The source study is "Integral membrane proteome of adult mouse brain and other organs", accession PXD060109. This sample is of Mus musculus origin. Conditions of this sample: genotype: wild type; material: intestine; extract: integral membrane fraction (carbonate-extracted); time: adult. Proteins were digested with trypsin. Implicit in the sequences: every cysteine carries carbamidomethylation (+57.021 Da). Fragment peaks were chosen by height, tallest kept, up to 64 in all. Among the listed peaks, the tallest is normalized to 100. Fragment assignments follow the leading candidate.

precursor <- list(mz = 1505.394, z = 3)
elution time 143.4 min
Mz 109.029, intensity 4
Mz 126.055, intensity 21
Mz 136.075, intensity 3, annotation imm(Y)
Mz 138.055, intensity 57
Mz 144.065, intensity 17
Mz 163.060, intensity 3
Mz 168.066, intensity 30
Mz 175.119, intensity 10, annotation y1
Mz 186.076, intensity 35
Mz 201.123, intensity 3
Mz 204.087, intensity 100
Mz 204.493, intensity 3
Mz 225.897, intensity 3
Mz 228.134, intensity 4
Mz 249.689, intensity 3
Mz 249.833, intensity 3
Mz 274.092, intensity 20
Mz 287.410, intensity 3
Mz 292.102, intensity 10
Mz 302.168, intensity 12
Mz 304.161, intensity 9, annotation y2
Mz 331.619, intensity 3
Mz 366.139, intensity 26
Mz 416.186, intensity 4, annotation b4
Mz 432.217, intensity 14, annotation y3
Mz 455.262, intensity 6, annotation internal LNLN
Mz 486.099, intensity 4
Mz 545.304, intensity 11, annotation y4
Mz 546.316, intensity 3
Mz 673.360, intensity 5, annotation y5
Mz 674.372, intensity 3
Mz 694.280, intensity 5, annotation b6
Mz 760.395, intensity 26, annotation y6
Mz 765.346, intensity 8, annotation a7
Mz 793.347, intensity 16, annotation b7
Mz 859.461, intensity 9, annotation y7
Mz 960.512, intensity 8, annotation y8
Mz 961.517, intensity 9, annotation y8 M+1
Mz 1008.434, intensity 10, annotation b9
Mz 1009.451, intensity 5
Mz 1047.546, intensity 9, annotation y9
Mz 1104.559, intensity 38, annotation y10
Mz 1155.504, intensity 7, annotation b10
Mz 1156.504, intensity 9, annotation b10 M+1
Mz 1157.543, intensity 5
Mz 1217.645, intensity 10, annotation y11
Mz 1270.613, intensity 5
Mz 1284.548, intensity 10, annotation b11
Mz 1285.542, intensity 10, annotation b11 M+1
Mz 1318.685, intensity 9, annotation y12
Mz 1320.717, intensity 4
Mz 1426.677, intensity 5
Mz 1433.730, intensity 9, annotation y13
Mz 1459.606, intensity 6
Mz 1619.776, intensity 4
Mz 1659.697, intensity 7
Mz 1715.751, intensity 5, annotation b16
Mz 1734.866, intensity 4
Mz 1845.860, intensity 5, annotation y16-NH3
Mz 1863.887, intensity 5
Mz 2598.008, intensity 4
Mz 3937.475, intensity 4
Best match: DSGRDYVSQFESSSLGQQLNLNLLENWDTLGSTVSQLQER, 0.99
Elemental formula: C192H301N55O71 | Calculated mass: 4513.1633 Da | Backbone bonds with an ion: 20 of 39 | Source protein: Apolipoprotein A-I (Apoa1, Q00623) | Residues: 47-86 | Order taken from the database: D1-R4, D5-Y6, S8-Q9, S12-G16, Q17-W27